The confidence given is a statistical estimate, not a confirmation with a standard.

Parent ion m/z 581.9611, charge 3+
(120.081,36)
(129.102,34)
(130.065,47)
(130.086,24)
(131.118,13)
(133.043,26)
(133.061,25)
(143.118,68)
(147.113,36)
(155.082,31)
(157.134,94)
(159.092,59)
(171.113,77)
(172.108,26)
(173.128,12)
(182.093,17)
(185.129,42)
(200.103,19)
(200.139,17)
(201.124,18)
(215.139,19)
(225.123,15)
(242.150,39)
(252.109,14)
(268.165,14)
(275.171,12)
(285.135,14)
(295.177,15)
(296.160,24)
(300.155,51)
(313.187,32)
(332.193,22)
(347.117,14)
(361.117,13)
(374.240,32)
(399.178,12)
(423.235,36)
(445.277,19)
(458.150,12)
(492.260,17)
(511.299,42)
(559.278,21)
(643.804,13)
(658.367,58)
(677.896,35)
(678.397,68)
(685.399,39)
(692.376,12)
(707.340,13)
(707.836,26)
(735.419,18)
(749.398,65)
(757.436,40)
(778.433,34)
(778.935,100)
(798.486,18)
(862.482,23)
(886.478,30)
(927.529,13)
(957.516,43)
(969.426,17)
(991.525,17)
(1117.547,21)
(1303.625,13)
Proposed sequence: QALQWC(cam)AEVFHNLK
P(correct): 0.99
Modifications: carbamidomethylation on C6
Calculated monoisotopic mass: 1742.8563 Da
Cleavages seen: 11 of 13
Protein: Enolase (eno, L7VLP4)
Location: 179-192
Species: Thermoclostridium stercorarium
Precursor neutral mass: 1742.861 Da
Stretches of unproven order: Q1-A2, N12-L13
Matched peaks: 120.081 (immonium F), 129.102 (y1-18), 130.086 (y1-17), 133.043 (immonium C(cam)), 147.113 (y1), 159.092 (immonium W), 172.108 (a2), 182.093 (b2-18), 200.103 (b2), 295.177 (b3-18), 296.160 (b3-17), 300.155 (int(AEV)), 313.187 (b3), 361.117 (int(C(cam)AE)), 374.240 (y3), 399.178 (int(FHN)), 423.235 (b4-18), 511.299 (y4), 559.278 (y9^2), 643.804 (y10-17^2), 658.367 (y5), 707.340 (y11-18^2), 707.836 (y11-17^2), 757.436 (y6), 886.478 (y7), 957.516 (y8), 969.426 (b8-18), 1117.547 (y9), 1303.625 (y10)

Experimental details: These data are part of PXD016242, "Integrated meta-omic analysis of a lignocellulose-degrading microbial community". Sample details: organism: SEM1b microbial consortium (Ruminiclostridium thermocellum, Coprothermobacter proteolyticus, Methanothermobacter thermautotrophicus and others); material: cells from culture; medium: spruce cellulose medium; time: 38 h. The digesting enzyme was trypsin. Measured on Q Exactive (HCD).